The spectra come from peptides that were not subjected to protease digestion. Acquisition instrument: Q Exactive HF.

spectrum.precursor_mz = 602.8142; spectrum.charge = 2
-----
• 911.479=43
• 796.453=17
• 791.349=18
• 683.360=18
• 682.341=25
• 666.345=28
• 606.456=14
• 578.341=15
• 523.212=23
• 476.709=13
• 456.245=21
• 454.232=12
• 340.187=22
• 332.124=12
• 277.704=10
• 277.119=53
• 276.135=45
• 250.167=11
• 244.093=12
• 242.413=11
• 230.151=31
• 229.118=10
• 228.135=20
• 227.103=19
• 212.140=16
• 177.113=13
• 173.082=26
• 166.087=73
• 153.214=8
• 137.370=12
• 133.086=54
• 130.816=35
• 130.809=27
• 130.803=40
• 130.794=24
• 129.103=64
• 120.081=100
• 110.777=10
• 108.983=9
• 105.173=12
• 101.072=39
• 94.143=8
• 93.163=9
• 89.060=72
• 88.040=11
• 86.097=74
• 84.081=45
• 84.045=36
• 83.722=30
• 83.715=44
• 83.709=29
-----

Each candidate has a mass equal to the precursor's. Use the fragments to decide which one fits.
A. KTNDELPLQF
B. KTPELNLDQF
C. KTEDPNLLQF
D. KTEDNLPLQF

(B)

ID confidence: 99%
Annotation:
mz,ion
84.045,imm. E-H2O
84.081,imm. K-NH3
86.097,imm. L/I
88.040,imm. D
101.072,imm. Q
120.081,imm. F
166.087,y(1)
212.140,b(2)-H2O
230.151,b(2)
276.135,y(2)-H2O
277.119,y(2)-NH3
340.187,int(PEL)
454.232,int(PELN)
456.245,b(4)
666.345,b(6)-NH3
682.341,int(PELNLD)
683.360,b(6)
796.453,b(7)
911.479,b(8)